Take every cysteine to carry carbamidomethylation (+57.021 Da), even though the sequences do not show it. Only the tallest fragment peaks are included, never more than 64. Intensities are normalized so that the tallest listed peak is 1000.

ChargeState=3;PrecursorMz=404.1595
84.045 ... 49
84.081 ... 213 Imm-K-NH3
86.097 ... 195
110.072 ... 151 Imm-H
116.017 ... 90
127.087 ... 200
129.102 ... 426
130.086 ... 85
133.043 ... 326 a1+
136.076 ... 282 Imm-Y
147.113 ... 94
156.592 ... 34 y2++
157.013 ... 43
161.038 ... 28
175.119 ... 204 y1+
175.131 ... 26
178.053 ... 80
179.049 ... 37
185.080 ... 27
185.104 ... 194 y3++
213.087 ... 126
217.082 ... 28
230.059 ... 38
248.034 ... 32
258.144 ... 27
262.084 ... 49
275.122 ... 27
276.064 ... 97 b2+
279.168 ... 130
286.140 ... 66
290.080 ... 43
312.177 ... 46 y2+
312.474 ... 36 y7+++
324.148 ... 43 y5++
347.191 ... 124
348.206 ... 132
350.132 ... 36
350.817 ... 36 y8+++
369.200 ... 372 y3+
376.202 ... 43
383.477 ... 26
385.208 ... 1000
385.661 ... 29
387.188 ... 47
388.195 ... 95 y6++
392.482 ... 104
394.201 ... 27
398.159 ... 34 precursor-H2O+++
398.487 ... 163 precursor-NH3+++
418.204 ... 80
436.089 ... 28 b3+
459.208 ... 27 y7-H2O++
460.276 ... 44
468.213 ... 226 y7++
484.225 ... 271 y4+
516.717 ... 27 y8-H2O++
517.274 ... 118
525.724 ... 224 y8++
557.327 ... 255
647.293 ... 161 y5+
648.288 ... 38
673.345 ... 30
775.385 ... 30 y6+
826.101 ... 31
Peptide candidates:
1) CN(deam)CKYDGHR: fairly confident, 90%
Elemental formula: C47H71N17O17S2
Theoretical neutral mass: 1209.4655 Da
Intensity explained: 45%
Cleavages seen: 8 of 8
From protein: Lysyl oxidase homolog 3 (LOXL3, P58215)
Position in protein: 713-721
Observed mass: 1209.457 Da
Order taken from the database: none

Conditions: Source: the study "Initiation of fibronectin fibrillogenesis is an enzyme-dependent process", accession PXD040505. Source species: Homo sapiens. The sample was digested using trypsin. Fragmentation: HCD.